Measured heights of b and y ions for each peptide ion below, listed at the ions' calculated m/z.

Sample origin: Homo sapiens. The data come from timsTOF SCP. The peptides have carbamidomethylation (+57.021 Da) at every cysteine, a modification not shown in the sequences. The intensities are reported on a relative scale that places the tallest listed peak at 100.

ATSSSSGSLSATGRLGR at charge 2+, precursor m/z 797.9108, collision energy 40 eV
345.2245 100 [y3]
434.1881 71 [b5]
659.3947 100 [y6]
665.2737 97 [b8]
730.4318 53 [y7]

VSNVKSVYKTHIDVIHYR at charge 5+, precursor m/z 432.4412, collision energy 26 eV
301.1506 43 [b3]
338.1823 68 [y2]
475.2412 44 [y3]
526.7855 100 [y8²⁺]
577.3093 60 [y9²⁺]
588.3253 61 [y4]
615.3461 36 [b6]
641.3568 66 [y10²⁺]
687.3937 38 [y5]
714.4145 7 [b7]
722.8884 50 [y11²⁺]
802.4206 19 [y6]
815.9387 49 [y13²⁺]
915.5047 38 [y7]

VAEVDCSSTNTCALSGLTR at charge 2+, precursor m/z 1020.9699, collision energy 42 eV
276.1666 100 [y2]
300.1554 42 [b3]
399.2238 10 [b4]
446.2722 78 [y4]
514.2507 84 [b5]
646.3882 62 [y6]
717.4254 43 [y7]
949.3931 46 [b9]
978.5037 26 [y9]
1092.5466 33 [y10]

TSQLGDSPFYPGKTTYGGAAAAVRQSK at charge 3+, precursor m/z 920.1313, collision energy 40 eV
317.1456 78 [b3]
430.2296 64 [b4]
602.2780 95 [b6]
617.3729 100 [y5]
689.3101 47 [b7]
830.4843 73 [y8]
831.9497 41 [y17²⁺]
913.4814 65 [y18²⁺]
1015.5643 25 [y11]
1035.5420 60 [y20²⁺]
1136.5715 80 [y22²⁺]
1165.0822 47 [y23²⁺]
1178.6277 41 [y12]

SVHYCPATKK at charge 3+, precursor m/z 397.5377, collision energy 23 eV
272.6763 54 [y5²⁺]
275.2078 81 [y2]
324.1666 69 [b3]
376.2554 85 [y3]
447.2926 43 [y4]
487.2299 74 [b4]
502.7527 100 [y8²⁺]
544.3453 88 [y5]
647.2606 47 [b5]

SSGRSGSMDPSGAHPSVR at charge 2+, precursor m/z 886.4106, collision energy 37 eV
458.2722 39 [y4]
595.3311 77 [y5]
666.3682 13 [y6]
865.3469 41 [b9]
907.4744 100 [y9]
962.3996 13 [b10]

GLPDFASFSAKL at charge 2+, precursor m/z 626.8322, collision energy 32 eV
331.2340 86 [y3]
418.2660 100 [y4]
565.3344 14 [y5]
652.3665 64 [y6]
723.4036 72 [y7]
870.4720 33 [y8]
985.4989 19 [y9]
1082.5516 39 [y10]